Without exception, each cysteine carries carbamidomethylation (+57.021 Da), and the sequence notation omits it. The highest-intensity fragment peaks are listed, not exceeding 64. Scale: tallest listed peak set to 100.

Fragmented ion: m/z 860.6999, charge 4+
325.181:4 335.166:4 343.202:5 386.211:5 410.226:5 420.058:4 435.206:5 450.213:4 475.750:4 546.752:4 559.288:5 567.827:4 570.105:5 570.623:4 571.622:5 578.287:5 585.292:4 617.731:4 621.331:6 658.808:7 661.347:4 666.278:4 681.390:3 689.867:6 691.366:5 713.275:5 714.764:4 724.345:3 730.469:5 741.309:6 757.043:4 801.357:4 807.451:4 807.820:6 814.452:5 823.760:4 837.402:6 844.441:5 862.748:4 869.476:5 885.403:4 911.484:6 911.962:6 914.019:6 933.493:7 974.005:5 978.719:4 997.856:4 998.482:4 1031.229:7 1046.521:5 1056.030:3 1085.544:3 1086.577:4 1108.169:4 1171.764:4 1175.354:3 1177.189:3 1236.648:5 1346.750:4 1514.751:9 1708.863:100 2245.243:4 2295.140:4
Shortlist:
1) IAAFFAESLPSVSGQIIPPAGYFSQVAEHIHR, probability 60%
2) something unlisted, probability 40%
Precursor neutral mass: 3438.770 Da
Annotated peaks: b6 at 621.331 | y5 at 691.366 | b8 at 837.402 | y7-NH3 at 844.441 | y16²⁺ at 911.484 | y23-H2O²⁺ at 1236.648 | y13 at 1514.751 | y15 at 1708.863

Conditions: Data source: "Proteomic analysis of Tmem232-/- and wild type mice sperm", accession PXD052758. Sample from Mus musculus. Sample conditions: material: sperm from caudal epididymis; time: 8 weeks old; multiplexed genotypes: Tmem232 knockout and wild type. Digested with trypsin. The measurements were made on timsTOF Pro. Peaks come from MaxQuant's processed lists, in which most multiply charged fragments are given as 1+.